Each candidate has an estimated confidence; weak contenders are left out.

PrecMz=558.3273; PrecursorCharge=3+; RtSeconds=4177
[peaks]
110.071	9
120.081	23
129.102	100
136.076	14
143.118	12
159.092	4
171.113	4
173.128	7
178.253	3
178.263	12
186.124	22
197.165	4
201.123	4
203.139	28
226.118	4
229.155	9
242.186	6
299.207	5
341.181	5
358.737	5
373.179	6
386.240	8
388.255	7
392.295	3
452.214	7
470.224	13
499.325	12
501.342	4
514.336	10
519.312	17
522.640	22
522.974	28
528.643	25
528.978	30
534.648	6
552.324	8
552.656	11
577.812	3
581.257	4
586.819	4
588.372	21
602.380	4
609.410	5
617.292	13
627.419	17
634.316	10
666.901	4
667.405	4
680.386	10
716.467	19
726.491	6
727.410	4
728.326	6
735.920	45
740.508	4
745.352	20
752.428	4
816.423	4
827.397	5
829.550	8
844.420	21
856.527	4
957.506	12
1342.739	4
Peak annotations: 203.139 = y2, 388.255 = y4, 501.342 = y5, 588.372 = y6, 716.467 = y7, 358.737 = y7²⁺, 829.550 = y8, 602.380 = y11²⁺, 666.901 = y12²⁺, 341.181 = b3, 470.224 = b4, 617.292 = b5, 745.352 = b6, 373.179 = b6²⁺, 844.420 = b7, 957.506 = b8, 586.819 = b10²⁺, 1342.739 = b12, 735.920 = b13²⁺, 452.214 = b4-H2O, 728.326 = b6-NH3, 827.397 = b7-NH3, 577.812 = b10-H2O²⁺, 727.410 = b13-NH3²⁺, 816.423 = a7, 552.324 = p-H2O³⁺, 552.656 = p-NH3³⁺, 143.118 = LG-CO internal, 171.113 = LG internal, 173.128 = SL-CO internal, 186.124 = GK internal, 201.123 = SL internal, 242.186 = LK internal, 299.207 = LGK internal, 386.240 = KSLG internal, 120.081 = imm. F, 667.405 = y12²⁺ M+1
Peptide matches: {"[-17.0265]-QTKEFQVLKSLGKLA": "99%"}
Modifications: cyclisation to pyroglutamate on the N-terminus; Chemical formula: C77H129N19O22; Error: +2.5 ppm; Matched intensity: 51%; Bond coverage: 11 of 14; Organism: Homo sapiens; Precursor neutral mass: 1671.960 Da; Order not fixed by the main ion series: Q1-K3, L14-A15

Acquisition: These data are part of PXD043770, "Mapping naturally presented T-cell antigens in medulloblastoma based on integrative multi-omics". Species sampled: Homo sapiens. Sample details: material: brain tumor tissue; clinical group: medulloblastoma; extract: HLA class II immunoprecipitation (Tü39 and L243). These are peptides measured without any protease digest. Spectra were acquired by HCD fragmentation; the instrument was Orbitrap Fusion Lumos.